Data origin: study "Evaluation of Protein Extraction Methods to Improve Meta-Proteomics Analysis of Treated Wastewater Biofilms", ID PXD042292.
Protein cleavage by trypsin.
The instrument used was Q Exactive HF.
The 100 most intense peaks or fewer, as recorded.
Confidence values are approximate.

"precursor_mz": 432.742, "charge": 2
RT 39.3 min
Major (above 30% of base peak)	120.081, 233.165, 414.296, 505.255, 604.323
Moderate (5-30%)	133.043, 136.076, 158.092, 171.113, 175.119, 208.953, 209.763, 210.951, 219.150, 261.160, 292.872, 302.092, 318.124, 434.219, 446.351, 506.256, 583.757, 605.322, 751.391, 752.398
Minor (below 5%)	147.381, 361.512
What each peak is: 175.119 = y1 | 505.255 = y4 | 604.323 = y5 | 751.391 = y6 | 261.160 = b2 | 158.092 = y1-17 | 318.124 = y2-17 | 233.165 = a2 | 171.113 = int. VA | 120.081 = Imm-F | 133.043 = Imm-C(cam) | 506.256 = y4+i | 605.322 = y5+i | 752.398 = y6+i
Candidates:
  LFVAVC[Carbamidomethyl]R	95%
Mods: carbamidomethylation on C6
Cleavages seen: 4 of 6
Source protein: Macrodomain Ori protein (maoP, P0ADN4)
Protein positions: 59-65
Order taken from the database: A4-C6